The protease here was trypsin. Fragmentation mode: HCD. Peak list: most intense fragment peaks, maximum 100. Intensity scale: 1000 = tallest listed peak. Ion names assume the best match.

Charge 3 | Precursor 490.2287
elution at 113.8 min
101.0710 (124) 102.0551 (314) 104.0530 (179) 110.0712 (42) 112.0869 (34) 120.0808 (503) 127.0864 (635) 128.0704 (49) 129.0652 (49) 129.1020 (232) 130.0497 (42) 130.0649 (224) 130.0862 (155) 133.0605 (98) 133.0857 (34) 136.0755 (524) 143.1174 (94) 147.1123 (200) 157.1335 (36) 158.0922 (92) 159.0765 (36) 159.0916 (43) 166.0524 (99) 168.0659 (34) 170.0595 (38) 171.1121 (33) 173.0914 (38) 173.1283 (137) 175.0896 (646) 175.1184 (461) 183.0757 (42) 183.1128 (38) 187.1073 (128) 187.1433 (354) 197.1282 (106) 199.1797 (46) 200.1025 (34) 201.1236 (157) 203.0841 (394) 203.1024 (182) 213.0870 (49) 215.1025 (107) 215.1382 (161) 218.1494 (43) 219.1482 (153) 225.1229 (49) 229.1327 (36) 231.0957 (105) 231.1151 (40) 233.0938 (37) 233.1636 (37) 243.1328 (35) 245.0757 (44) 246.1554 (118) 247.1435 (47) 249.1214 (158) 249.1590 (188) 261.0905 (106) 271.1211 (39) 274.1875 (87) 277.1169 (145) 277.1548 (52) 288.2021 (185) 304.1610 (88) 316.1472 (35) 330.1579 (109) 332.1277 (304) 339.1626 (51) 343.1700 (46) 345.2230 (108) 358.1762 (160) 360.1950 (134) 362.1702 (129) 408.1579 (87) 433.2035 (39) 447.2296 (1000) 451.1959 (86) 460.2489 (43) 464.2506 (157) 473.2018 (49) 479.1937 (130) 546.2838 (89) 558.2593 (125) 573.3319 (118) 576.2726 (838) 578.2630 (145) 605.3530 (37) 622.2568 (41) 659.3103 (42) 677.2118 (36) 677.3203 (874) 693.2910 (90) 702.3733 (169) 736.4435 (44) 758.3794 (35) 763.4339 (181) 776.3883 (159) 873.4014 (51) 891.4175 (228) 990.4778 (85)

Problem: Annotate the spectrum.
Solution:
175.12  y1
246.16  y2
360.20  y3
447.23  y4
576.27  y5
677.32  y6
339.16  y6^2+
776.39  y7
891.42  y8
990.48  y9
203.08  b2
332.13  b3
479.19  b4
578.26  b5
693.29  b6
158.09  y1-NH3
343.17  y3-NH3
558.26  y5-H2O
659.31  y6-H2O
330.16  y6-H2O^2+
758.38  y7-H2O
873.40  y8-H2O
175.09  a2
173.13  internal VT-CO
183.11  internal VT-H2O
187.11  internal VD-CO
201.12  internal VT
203.10  internal TE-CO
213.09  internal TE-H2O
215.10  internal VD
219.15  internal FV-CO
231.10  internal TE
233.09  internal ME-CO
247.14  internal FV
249.12  internal EF-CO
261.09  internal ME
277.12  internal EF
316.15  internal DVT
362.17  internal FVD
408.16  internal MEF
102.06  immonium E
104.05  immonium M
112.09  immonium R-NH3
120.08  immonium F

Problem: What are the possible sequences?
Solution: AMEFVDVTESNAR (secure, 99%)

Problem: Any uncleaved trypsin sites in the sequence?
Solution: Zero missed sites.